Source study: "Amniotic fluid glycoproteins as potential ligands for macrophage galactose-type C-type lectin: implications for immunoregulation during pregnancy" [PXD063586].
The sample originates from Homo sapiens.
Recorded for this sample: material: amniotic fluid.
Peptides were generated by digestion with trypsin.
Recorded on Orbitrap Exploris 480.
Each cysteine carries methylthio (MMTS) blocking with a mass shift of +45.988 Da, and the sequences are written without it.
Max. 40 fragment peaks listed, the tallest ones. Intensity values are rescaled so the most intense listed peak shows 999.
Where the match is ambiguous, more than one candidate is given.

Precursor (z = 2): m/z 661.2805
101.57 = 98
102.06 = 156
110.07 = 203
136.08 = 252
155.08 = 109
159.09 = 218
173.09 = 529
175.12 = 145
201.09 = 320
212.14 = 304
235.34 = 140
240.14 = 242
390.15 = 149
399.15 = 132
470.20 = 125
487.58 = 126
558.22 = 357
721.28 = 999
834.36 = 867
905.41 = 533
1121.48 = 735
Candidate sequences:
- AEDTAIYYCAR 99%
PTMs: only the fixed ones
Mass error: -1.1 ppm
Share of listed intensity explained: 75%
Backbone bonds with an ion: 6 of 10
Observed mass: 1320.546 Da
Order not shown by the fragments: A1-E2, D3-T4, Y8-A10
Fragment annotation: 102.06 [Imm-E] | 136.08 [Imm-Y] | 173.09 [a2+] | 175.12 [y1+] | 201.09 [b2+] | 399.15 [b4-H2O+] | 558.22 [y4+] | 721.28 [y5+] | 834.36 [y6+] | 905.41 [y7+] | 1121.48 [y9+]